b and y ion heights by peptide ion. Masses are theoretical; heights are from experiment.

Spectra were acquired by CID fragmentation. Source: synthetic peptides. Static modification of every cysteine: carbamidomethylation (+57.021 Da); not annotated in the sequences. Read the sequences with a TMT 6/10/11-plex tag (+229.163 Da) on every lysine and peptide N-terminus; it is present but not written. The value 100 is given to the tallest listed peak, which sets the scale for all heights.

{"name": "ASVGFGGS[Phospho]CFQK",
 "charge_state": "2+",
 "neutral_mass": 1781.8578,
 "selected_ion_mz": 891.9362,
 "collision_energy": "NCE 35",
 "masses": [301.207, 376.276, 388.239, 487.308, 504.334, 518.230, 544.329, 546.741, 620.275, 651.403, 691.398, 698.320, 741.836, 748.419, 805.441, 811.433, 972.439, 978.432, 1035.453, 1092.475, 1239.543, 1279.538, 1296.565, 1395.633, 1407.597, 1482.665],
 "heights": [17, 100, 20, 48, 16, 2, 31, 8, 16, 23, 29, 4, 17, 25, 38, 92, 8, 14, 9, 26, 18, 13, 42, 6, 16, 12],
 "assignment": ["b1", "y1", "b2", "b3", "y2", "y6++", "b4", "y7++", "y8++", "y3", "b5", "y10++", "y11++", "b6", "b7", "y4", "b8", "y5", "y6", "y7", "y8", "b10", "y9", "y10", "b11", "y11"]}

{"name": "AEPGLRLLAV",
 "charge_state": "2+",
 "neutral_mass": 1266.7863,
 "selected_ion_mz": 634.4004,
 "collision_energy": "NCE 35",
 "masses": [301.207, 302.207, 427.258, 430.250, 483.800, 484.300, 527.303, 540.342, 571.393, 575.861, 684.477, 697.408, 741.498, 838.551, 967.594, 1079.677],
 "heights": [15, 1, 27, 72, 6, 2, 5, 25, 3, 45, 2, 8, 2, 100, 12, 1],
 "assignment": ["b1", "y3", "b6++", "b2", "b7++", "y9++", "b3", "b8++", "y5", "b9++", "y6", "b5", "y7", "y8", "y9", "b8"]}

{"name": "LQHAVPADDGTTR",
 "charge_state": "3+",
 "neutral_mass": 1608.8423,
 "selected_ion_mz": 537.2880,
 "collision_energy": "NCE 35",
 "masses": [304.690, 340.208, 389.742, 416.693, 434.236, 466.228, 471.313, 473.787, 549.263, 588.814, 608.372, 664.290, 679.409, 735.327, 778.477, 832.380, 931.448],
 "heights": [35, 88, 100, 65, 4, 6, 8, 2, 3, 3, 5, 4, 6, 3, 25, 72, 5],
 "assignment": ["b3++", "b4++", "b5++", "y8++", "y4", "y9++", "b2", "b7++", "y5", "b9++", "b3", "y6", "b4", "y7", "b5", "y8", "y9"]}

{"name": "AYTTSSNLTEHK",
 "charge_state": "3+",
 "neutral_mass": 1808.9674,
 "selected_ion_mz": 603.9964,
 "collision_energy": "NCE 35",
 "masses": [257.171, 301.207, 321.692, 372.216, 376.276, 428.758, 464.271, 485.780, 513.335, 529.296, 565.318, 572.812, 623.335, 642.377, 666.366, 673.859, 717.857, 743.425, 753.398, 755.391, 840.430, 856.509, 954.473, 970.552, 1057.584, 1067.557, 1168.605, 1297.647],
 "heights": [31, 7, 9, 19, 87, 11, 10, 13, 100, 12, 18, 71, 10, 48, 20, 7, 40, 64, 24, 10, 17, 9, 45, 3, 1, 18, 9, 16],
 "assignment": ["y2++", "b1", "y3++", "y4++", "y1", "y5++", "b2", "y6++", "y2", "y7++", "b3", "y8++", "y9++", "y3", "b4", "y10++", "b11++", "y4", "b5", "y11++", "b6", "y5", "b7", "y6", "y7", "b8", "b9", "b10"]}

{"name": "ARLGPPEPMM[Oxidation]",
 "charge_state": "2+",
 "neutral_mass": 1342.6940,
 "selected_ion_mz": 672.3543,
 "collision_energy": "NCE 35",
 "masses": [394.146, 475.785, 524.311, 589.831, 627.414, 950.562],
 "heights": [29, 71, 14, 100, 29, 57],
 "assignment": ["y3", "b7++", "b8++", "b9++", "b4", "b7"]}

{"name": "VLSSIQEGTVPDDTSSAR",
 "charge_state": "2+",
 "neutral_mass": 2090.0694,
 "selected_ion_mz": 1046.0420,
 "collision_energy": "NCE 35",
 "masses": [329.239, 420.220, 442.323, 521.268, 529.355, 616.387, 617.781, 636.295, 729.471, 751.322, 848.374, 857.529, 881.926, 947.443, 986.572, 1105.512, 1144.641, 1234.555, 1243.710, 1362.613, 1455.789, 1475.697, 1562.729, 1570.816, 1649.761, 1671.864, 1762.845, 1916.965],
 "heights": [10, 1, 14, 51, 11, 18, 7, 45, 20, 2, 100, 23, 3, 20, 46, 47, 27, 16, 33, 9, 15, 9, 8, 16, 14, 1, 14, 4],
 "assignment": ["b1", "y4", "b2", "y5", "b3", "b4", "y12++", "y6", "b5", "y7", "y8", "b6", "y17++", "y9", "b7", "y11", "b9", "y12", "b10", "y13", "b12", "y14", "y15", "b13", "y16", "b14", "y17", "b17"]}

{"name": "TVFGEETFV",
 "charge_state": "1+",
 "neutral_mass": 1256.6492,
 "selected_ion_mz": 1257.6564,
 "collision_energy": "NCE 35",
 "masses": [430.286, 577.355, 634.376, 763.419, 828.377, 892.461, 927.446, 993.509, 1140.578],
 "heights": [15, 25, 15, 59, 2, 90, 1, 95, 100],
 "assignment": ["b2", "b3", "b4", "b5", "y7", "b6", "y8", "b7", "b8"]}

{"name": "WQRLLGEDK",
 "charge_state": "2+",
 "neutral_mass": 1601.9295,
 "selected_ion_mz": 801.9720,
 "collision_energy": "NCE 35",
 "masses": [376.276, 416.250, 491.303, 492.303, 530.322, 544.308, 556.824, 594.351, 614.338, 620.345, 677.367, 700.409, 790.451, 813.493, 903.535, 926.577, 983.599, 1059.636, 1112.641, 1187.695, 1227.668],
 "heights": [68, 2, 12, 2, 3, 2, 2, 2, 39, 2, 8, 7, 4, 3, 9, 5, 3, 1, 18, 1, 100],
 "assignment": ["y1", "b1", "y2", "b6++", "y7++", "b2", "b7++", "y8++", "b8++", "y3", "y4", "b3", "y5", "b4", "y6", "b5", "b6", "y7", "b7", "y8", "b8"]}

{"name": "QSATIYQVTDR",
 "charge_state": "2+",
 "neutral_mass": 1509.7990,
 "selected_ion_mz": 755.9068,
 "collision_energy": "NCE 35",
 "masses": [290.146, 358.229, 391.194, 445.261, 447.738, 490.262, 498.261, 516.298, 533.780, 577.296, 617.346, 618.321, 730.430, 781.384, 893.493, 894.468, 995.516, 1021.552, 1066.553, 1120.620, 1153.585, 1221.668, 1336.695],
 "heights": [4, 34, 7, 25, 2, 12, 16, 23, 11, 4, 48, 23, 80, 41, 27, 30, 36, 52, 38, 27, 80, 7, 100],
 "assignment": ["y2", "b1", "y3", "b2", "y7++", "y4", "y8++", "b3", "y9++", "y10++", "b4", "y5", "b5", "y6", "b6", "y7", "y8", "b7", "y9", "b8", "y10", "b9", "b10"]}

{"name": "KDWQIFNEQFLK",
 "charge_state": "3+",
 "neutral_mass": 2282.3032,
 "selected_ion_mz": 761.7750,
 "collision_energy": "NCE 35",
 "masses": [294.218, 351.731, 376.276, 444.771, 489.360, 508.800, 565.342, 577.824, 587.428, 636.428, 638.876, 695.898, 698.395, 702.455, 764.487, 824.448, 888.534, 893.529, 897.983, 954.525, 1007.572, 1016.593, 1129.677, 1154.641, 1267.725, 1276.745, 1390.788, 1395.783, 1519.831, 1581.863],
 "heights": [2, 62, 40, 12, 51, 72, 60, 1, 5, 64, 48, 100, 2, 20, 5, 98, 7, 25, 62, 34, 32, 14, 14, 23, 7, 7, 3, 1, 3, 9],
 "assignment": ["b1++", "b2++", "y1", "b3++", "y2", "b4++", "b5++", "y7++", "b1", "y3", "b6++", "b7++", "y9++", "b2", "y4", "b9++", "b3", "y5", "b10++", "b11++", "y6", "b4", "b5", "y7", "y8", "b6", "b7", "y9", "b8", "y10"]}